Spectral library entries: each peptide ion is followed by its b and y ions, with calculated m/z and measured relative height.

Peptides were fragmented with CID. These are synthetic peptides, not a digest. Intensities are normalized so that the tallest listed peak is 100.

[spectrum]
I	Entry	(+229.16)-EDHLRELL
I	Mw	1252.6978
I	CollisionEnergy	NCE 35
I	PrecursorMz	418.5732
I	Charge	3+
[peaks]
(132.102 8) (y1)
(245.186 3) (y2)
(306.153 28) (b3++)
(322.211 3) (y5++)
(359.213 32) (b1)
(362.695 6) (b4++)
(374.229 2) (y3)
(390.740 23) (y6++)
(440.746 8) (b5++)
(448.253 13) (y7++)
(474.240 36) (b2)
(505.267 42) (b6++)
(530.330 29) (y4)
(561.809 100) (b7++)
(611.299 13) (b3)
(643.414 37) (y5)

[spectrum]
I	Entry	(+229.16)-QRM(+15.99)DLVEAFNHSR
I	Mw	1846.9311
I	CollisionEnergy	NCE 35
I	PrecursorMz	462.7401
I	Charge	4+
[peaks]
(175.119 5) (y1)
(200.109 11) (y3++)
(257.669 11) (b2++)
(262.151 21) (y2)
(330.664 11) (y5++)
(331.186 5) (b3++)
(366.183 47) (y6++)
(388.700 32) (b4++)
(399.210 32) (y3)
(430.704 11) (y7++)
(445.242 21) (b5++)
(480.238 11) (y8++)
(494.776 11) (b6++)
(497.577 5) (y12+++)
(513.253 42) (y4)
(514.330 16) (b2)
(529.603 11) (b11+++)
(536.780 21) (y9++)
(558.614 11) (b12+++)
(559.297 89) (b7++)
(594.816 100) (b8++)
(660.321 11) (y5)
(668.350 32) (b9++)
(725.372 26) (b10++)

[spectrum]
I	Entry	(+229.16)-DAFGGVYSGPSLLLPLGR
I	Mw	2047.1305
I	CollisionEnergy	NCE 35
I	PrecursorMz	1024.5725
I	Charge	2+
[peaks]
(345.224 34) (y3)
(416.234 29) (b2)
(442.277 56) (y4)
(555.361 23) (y5)
(563.303 36) (b3)
(620.324 24) (b4)
(668.445 18) (y6)
(677.346 67) (b5)
(776.414 78) (b6)
(781.529 9) (y7)
(868.561 6) (y8)
(939.477 63) (b7)
(965.614 33) (y9)
(1026.509 8) (b8)
(1083.531 27) (b9)
(1109.668 67) (y11)
(1180.584 1) (b10)
(1267.616 9) (b11)
(1272.731 100) (y12)
(1371.799 17) (y13)
(1380.700 16) (b12)
(1428.821 27) (y14)
(1485.842 62) (y15)
(1493.784 38) (b13)
(1606.868 51) (b14)
(1632.911 29) (y16)
(1703.948 33) (y17)
(1817.005 2) (b16)
(1874.026 5) (b17)

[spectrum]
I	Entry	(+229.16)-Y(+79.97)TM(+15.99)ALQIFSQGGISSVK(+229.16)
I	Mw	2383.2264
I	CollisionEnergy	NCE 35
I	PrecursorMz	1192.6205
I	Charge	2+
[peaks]
(376.276 43) (y1)
(473.200 16) (b1)
(475.344 15) (y2)
(502.801 1) (y8++)
(546.317 3) (y9++)
(562.376 20) (y3)
(574.248 9) (b2)
(619.851 2) (y10++)
(649.408 49) (y4)
(676.393 2) (y11++)
(721.283 7) (b3)
(762.492 9) (y5)
(792.320 15) (b4)
(819.514 23) (y6)
(832.483 4) (y14++)
(876.535 74) (y7)
(905.404 38) (b5)
(906.000 11) (y15++)
(956.524 6) (y16++)
(1004.594 26) (y8)
(1033.463 47) (b6)
(1091.626 90) (y9)
(1146.547 82) (b7)
(1238.694 100) (y10)
(1293.615 48) (b8)
(1351.778 58) (y11)
(1380.647 4) (b9)
(1479.837 48) (y12)
(1508.706 14) (b10)
(1565.727 9) (b11)
(1592.921 20) (y13)
(1622.749 7) (b12)
(1663.958 12) (y14)
(1735.833 21) (b13)
(1810.993 5) (y15)
(1822.865 1) (b14)
(1909.897 4) (b15)
(1912.041 10) (y16)

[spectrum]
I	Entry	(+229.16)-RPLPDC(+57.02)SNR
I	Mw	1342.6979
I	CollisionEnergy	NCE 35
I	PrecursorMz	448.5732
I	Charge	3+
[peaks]
(175.119 4) (y1)
(193.639 2) (b1++)
(289.162 1) (y2)
(298.708 3) (b3++)
(347.234 2) (b4++)
(374.656 10) (y6++)
(376.194 4) (y3)
(386.271 3) (b1)
(404.748 100) (b5++)
(431.198 5) (y7++)
(483.324 2) (b2)
(484.763 7) (b6++)
(528.279 6) (b7++)
(536.225 39) (y4)
(585.300 27) (b8++)
(596.408 1) (b3)
(651.252 7) (y5)
(748.304 12) (y6)
(958.441 2) (y8)

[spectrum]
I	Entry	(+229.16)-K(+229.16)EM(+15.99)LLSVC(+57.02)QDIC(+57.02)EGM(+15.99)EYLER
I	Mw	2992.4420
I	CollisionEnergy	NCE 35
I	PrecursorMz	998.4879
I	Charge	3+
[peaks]
(358.739 6) (b2++)
(488.799 12) (b4++)
(545.341 19) (b5++)
(580.309 25) (y4)
(588.857 19) (b6++)
(638.391 25) (b7++)
(709.352 12) (y5)
(718.406 25) (b8++)
(782.436 25) (b9++)
(839.949 75) (b10++)
(856.387 12) (y6)
(859.845 6) (y13++)
(863.506 19) (b3)
(896.491 62) (b11++)
(913.408 38) (y7)
(952.895 19) (y15++)
(976.590 100) (b4)
(1009.437 19) (y16++)
(1041.028 44) (b13++)
(1042.451 25) (y8)
(1069.538 12) (b14++)
(1089.674 12) (b5)
(1139.497 12) (y18++)
(1143.056 12) (b15++)
(1176.706 19) (b6)
(1202.482 56) (y9)
(1207.577 19) (b16++)
(1275.775 12) (b7)
(1289.109 12) (b17++)
(1315.566 38) (y10)
(1345.651 6) (b18++)
(1410.172 31) (b19++)
(1430.593 25) (y11)
(1558.651 12) (y12)
(1718.682 19) (y13)

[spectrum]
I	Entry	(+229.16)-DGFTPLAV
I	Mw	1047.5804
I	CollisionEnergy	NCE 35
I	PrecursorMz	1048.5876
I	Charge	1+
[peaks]
(345.197 49) (b1)
(399.260 5) (y4)
(402.219 4) (b2)
(500.308 2) (y5)
(549.287 19) (b3)
(650.335 70) (b4)
(704.398 2) (y7)
(747.387 4) (b5)
(860.472 72) (b6)
(931.509 100) (b7)

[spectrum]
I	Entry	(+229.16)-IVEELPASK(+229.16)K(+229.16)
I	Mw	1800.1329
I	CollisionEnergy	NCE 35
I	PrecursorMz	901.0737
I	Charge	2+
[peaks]
(343.254 15) (b1)
(376.276 28) (y1)
(442.323 18) (b2)
(494.831 7) (y5++)
(551.373 1) (y6++)
(571.365 20) (b3)
(615.895 6) (y7++)
(680.416 1) (y8++)
(700.408 52) (b4)
(713.440 15) (b9++)
(729.950 12) (y9++)
(733.534 12) (y2)
(813.492 84) (b5)
(820.566 6) (y3)
(891.603 87) (y4)
(910.545 2) (b6)
(981.582 3) (b7)
(988.656 100) (y5)
(1068.614 1) (b8)
(1101.740 28) (y6)
(1230.782 14) (y7)
(1359.825 15) (y8)
(1425.872 8) (b9)
(1458.893 19) (y9)

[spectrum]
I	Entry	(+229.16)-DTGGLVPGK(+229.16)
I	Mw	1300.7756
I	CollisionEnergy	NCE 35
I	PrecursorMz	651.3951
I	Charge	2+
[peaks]
(345.197 9) (b1)
(376.276 8) (y1)
(433.297 4) (y2)
(446.245 6) (b2)
(503.266 3) (b3)
(530.350 100) (y3)
(560.288 9) (b4)
(629.418 24) (y4)
(673.372 35) (b5)
(742.502 3) (y5)
(772.440 73) (b6)
(799.524 5) (y6)
(856.545 10) (y7)
(926.514 2) (b8)
(957.593 9) (y8)

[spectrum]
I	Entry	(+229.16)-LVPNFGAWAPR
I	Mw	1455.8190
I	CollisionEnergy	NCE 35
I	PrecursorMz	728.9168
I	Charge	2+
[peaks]
(272.172 2) (y2)
(343.209 41) (y3)
(442.323 37) (b2)
(508.259 1) (y9++)
(529.288 2) (y4)
(600.325 1) (y5)
(653.418 4) (b4)
(657.347 4) (y6)
(800.487 2) (b5)
(804.415 3) (y7)
(857.508 2) (b6)
(918.458 3) (y8)
(928.545 10) (b7)
(1015.511 100) (y9)
(1114.625 28) (b8)
(1185.662 8) (b9)
(1282.715 1) (b10)

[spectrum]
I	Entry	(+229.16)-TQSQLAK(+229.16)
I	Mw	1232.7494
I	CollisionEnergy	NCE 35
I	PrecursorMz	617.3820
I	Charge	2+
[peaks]
(331.218 38) (b1)
(376.276 100) (y1)
(447.313 85) (y2)
(452.277 3) (y6++)
(459.276 41) (b2)
(546.308 34) (b3)
(560.397 61) (y3)
(674.367 58) (b4)
(688.456 41) (y4)
(775.488 76) (y5)
(787.451 82) (b5)
(858.488 75) (b6)
(903.546 57) (y6)

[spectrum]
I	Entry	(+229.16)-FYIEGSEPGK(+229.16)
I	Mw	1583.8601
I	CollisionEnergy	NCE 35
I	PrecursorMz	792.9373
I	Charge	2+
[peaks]
(376.276 15) (y1)
(377.239 20) (b1)
(433.297 4) (y2)
(530.350 100) (y3)
(540.302 34) (b2)
(653.386 27) (b3)
(659.393 8) (y4)
(746.425 9) (y5)
(782.429 27) (b4)
(803.446 31) (y6)
(839.450 10) (b5)
(926.482 14) (b6)
(932.489 31) (y7)
(1045.573 21) (y8)
(1055.525 60) (b7)
(1152.578 1) (b8)
(1208.636 21) (y9)
(1209.599 10) (b9)